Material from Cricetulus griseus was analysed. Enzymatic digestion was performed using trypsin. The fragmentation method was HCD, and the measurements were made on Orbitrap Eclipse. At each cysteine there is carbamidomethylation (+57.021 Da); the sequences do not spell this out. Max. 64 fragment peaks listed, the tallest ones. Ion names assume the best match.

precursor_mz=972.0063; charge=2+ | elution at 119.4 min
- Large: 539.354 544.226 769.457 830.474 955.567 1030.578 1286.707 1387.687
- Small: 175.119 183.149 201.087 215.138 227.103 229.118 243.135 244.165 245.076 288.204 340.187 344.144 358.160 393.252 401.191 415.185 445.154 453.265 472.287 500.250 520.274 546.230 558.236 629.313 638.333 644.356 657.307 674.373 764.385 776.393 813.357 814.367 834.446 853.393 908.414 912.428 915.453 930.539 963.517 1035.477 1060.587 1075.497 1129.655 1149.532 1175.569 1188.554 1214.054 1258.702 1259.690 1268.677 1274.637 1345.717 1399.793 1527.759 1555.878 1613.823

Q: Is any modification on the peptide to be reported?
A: The answer is no.

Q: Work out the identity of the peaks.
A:
175.119 y1 +R
472.287 y4 +PLS
769.457 y7 +PSL
1286.707 y12
1399.793 y13 +L
201.087 b2 +AE
415.185 b4 +VD
544.226 b5 +E
657.307 b6 +L
1075.497 b10
629.313 a6
340.187 internal ELP
344.144 internal EVD
358.160 internal DEL

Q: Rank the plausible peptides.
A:
- AEVDELPSFSVPSLPLSR [99%]

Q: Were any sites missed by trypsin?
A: No missed cleavages.

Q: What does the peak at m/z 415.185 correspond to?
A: That peak, m/z 415.185, is b4: the first 4 residues (AEVD), charge 1+.

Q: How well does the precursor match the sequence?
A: By calculation the m/z is 972.0097, which means an error of -3.5 ppm.